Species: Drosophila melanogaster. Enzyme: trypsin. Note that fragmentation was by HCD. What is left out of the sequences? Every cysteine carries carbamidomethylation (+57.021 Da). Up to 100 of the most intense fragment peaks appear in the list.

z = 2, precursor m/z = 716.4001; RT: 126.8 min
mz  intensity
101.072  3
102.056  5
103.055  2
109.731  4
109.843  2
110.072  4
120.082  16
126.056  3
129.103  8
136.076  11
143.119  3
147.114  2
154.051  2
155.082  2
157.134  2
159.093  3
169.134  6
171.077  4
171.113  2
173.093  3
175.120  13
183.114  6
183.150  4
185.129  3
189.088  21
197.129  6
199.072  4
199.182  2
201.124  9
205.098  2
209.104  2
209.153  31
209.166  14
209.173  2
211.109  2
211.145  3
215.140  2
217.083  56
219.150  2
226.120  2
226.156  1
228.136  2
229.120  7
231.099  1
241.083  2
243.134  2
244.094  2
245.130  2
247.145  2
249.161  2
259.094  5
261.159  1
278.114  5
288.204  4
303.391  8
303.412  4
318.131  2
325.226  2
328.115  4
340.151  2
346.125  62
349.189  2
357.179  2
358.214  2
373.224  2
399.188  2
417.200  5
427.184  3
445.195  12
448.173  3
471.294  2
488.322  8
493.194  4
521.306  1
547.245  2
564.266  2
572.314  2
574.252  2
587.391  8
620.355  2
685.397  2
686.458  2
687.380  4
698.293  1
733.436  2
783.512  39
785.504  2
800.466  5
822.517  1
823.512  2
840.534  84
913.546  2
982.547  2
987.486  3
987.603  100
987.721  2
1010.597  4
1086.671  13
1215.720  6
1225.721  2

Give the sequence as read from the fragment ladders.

With m/z 716.4001 and charge 2+, the precursor has a neutral mass of 1430.786 Da.

For the y series, read from the C-terminus and start from water plus a proton (19.018):
y1 175.120: +156.102 = R
y2 288.204: +113.084 = L/I
y4 488.322: +200.118 = perhaps L/I + S, or T + V (order unknown)
y5 587.391: +99.069 = V
y6 686.458: +99.067 = V
y7 783.512: +97.054 = P
y8 840.534: +57.022 = G
y9 987.603: +147.069 = F
y10 1086.671: +99.068 = V
y11 1215.720: +129.049 = E
Going from the last y ion to the whole peptide (MH+): 216.07 = perhaps D + T, or E + S (order unknown)

b ions in order from the N-terminus, measured from a proton (1.007):
b2 217.083: +216.076 = perhaps D + T, or E + S (order unknown)
b3 346.125: +129.042 = E
b4 445.195: +99.070 = V

Partial sequence: [216.076]EVFGPVV[200.118]LR. Each L may be isoleucine.

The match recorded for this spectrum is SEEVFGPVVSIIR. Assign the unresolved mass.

The gap of 216.076 is SE, calculated 216.075.
The gap of 200.118 is SI, calculated 200.116.
Its calculated mass is 1430.777 Da, and the precursor gives 1430.786.

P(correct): 0.99
Interpreted peaks: 102.056 (Imm-E), 120.082 (Imm-F), 155.082 (int. GP), 169.134 (int. PV-CO), 175.120 (y1), 183.114 (int. SI-H2O), 189.088 (a2), 197.129 (int. PV), 199.072 (b2-H2O), 201.124 (int. SI), 205.098 (int. FG), 211.109 (int. EV-H2O), 217.083 (b2), 219.150 (int. VF-CO), 229.120 (int. EV), 231.099 (int. EE-CO), 241.083 (int. EE-H2O), 247.145 (int. VF), 259.094 (int. EE), 288.204 (y2), 318.131 (a3), 328.115 (b3-H2O), 346.125 (b3), 417.200 (a4), 427.184 (b4-H2O), 445.195 (b4), 471.294 (y4-NH3), 488.322 (y4), 574.252 (b5-H2O), 587.391 (y5), 686.458 (y6), 783.512 (y7), 822.517 (y8-H2O), 823.512 (y8-NH3), 840.534 (y8), 987.603 (y9), 1086.671 (y10), 1215.720 (y11)